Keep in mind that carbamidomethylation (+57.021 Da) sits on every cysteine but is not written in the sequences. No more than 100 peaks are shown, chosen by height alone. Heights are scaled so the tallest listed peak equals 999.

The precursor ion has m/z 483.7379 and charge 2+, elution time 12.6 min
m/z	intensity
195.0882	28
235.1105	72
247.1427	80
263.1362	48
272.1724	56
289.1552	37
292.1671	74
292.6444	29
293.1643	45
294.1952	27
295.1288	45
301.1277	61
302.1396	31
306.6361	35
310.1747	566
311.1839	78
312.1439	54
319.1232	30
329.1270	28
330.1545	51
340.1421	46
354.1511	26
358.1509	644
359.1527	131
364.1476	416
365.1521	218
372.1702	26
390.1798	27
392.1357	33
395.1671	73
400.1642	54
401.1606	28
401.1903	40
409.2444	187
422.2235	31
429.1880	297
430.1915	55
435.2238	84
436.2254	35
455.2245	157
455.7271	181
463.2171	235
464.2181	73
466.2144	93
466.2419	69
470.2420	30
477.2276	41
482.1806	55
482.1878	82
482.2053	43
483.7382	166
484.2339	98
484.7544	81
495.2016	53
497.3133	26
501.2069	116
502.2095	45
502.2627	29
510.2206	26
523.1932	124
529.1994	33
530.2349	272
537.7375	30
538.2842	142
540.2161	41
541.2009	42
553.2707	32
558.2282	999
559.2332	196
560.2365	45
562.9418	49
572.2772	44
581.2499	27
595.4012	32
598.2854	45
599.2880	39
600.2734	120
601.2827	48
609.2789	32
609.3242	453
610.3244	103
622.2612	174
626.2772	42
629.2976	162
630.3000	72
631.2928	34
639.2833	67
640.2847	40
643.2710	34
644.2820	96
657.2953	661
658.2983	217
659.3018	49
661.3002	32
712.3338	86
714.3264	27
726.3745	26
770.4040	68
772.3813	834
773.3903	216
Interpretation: GHYAEVYK, 0.99
Precursor mass error: +0.6 ppm | Intensity explained: 72% | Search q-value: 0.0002 | Precursor neutral mass: 965.461 Da | Order taken from the database: Y7-K8
Ions assigned: 558.2282 = b5, 772.3813 = y6, 657.2953 = b6, 358.1509 = b3, 310.1747 = y2, 609.3242 = y5, 364.1476 = internal YAE, 429.1880 = b4, 530.2349 = a5, 463.2171 = internal YAEV, 365.1521 = internal YAE 13C, 658.2983 = b6 13C, 773.3903 = y6 13C, 559.2332 = b5 13C, 409.2444 = y3, 455.7271 = y7++ 13C, 483.7382 = precursor++, 629.2976 = a6, 455.2245 = y7++, 538.2842 = y4, 359.1527 = b3 13C, 501.2069 = internal HYAE, 610.3244 = y5 13C, 464.2181 = internal YAEV 13C, 630.3000 = a6 13C, 639.2833 = b6-H2O, 301.1277 = internal HY, 430.1915 = b4 13C, 330.1545 = a3, 659.3018 = b6 13C2, 263.1362 = internal VY, 340.1421 = b3-H2O, 502.2095 = internal HYAE 13C, 560.2365 = b5 13C2, 540.2161 = b5-H2O, 401.1903 = a4, 640.2847 = b6-H2O 13C, 195.0882 = b2

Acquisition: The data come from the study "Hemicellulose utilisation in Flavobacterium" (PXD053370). Species: Flavobacterium sp. F52. Sample details: material: whole cells; medium: minimal A medium with glucose. Peptides were generated by digestion with trypsin. Acquisition instrument: Orbitrap Fusion.